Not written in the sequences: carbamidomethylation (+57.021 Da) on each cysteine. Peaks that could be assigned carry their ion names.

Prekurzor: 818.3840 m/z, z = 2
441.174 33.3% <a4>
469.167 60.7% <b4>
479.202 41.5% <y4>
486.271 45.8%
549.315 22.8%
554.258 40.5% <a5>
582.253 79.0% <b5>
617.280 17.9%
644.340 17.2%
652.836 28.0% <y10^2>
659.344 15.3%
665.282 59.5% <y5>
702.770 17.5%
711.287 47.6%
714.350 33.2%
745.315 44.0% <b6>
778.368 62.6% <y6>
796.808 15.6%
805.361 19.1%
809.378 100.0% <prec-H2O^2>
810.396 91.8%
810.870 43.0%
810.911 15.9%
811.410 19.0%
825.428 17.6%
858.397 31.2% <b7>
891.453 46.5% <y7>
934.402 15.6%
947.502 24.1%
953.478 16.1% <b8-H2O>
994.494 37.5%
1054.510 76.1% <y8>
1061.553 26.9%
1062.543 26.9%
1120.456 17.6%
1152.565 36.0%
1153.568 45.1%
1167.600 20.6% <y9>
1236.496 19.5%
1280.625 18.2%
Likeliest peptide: ESDHLYILWCSGR
Match confidence: 0.99
Mods: only the fixed ones; Molecular formula: C72H106N20O22S; Mass error: +1.4 ppm; Intensity explained: 51%; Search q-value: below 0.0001; Precursor neutral mass: 1634.753 Da

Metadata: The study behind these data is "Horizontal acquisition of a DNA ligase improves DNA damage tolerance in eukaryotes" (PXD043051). This one is from Adineta vaga. Experimental condition: material: whole animal soluble protein extract. Digested with trypsin. The spectra were recorded on timsTOF Pro.